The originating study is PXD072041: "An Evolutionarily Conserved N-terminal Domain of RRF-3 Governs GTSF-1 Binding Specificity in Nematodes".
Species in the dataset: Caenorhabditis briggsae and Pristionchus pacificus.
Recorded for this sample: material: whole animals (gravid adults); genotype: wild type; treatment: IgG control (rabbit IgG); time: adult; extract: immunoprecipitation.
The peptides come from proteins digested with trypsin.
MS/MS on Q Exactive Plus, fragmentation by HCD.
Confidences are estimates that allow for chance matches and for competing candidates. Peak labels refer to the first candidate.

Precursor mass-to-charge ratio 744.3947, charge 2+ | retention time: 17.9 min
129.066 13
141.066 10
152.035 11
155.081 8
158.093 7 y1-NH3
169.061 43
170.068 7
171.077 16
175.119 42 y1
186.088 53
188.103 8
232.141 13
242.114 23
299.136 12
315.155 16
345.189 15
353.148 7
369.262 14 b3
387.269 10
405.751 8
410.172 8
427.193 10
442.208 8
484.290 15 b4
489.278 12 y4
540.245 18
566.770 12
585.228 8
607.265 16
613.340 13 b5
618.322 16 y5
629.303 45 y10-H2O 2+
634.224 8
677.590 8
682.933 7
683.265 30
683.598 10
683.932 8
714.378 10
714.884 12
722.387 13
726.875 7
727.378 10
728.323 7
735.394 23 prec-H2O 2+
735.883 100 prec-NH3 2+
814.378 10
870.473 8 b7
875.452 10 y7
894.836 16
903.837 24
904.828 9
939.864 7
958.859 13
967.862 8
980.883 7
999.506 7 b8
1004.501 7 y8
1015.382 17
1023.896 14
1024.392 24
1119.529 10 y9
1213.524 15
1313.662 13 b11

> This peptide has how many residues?
It contains 12 residues.

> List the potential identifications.
VIRDEKEENTVR
Confidence: 99%

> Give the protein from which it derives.
Uncharacterized protein (WBGene00093366, A0A2A6BXI2, Pristionchus pacificus), residues 585 to 596.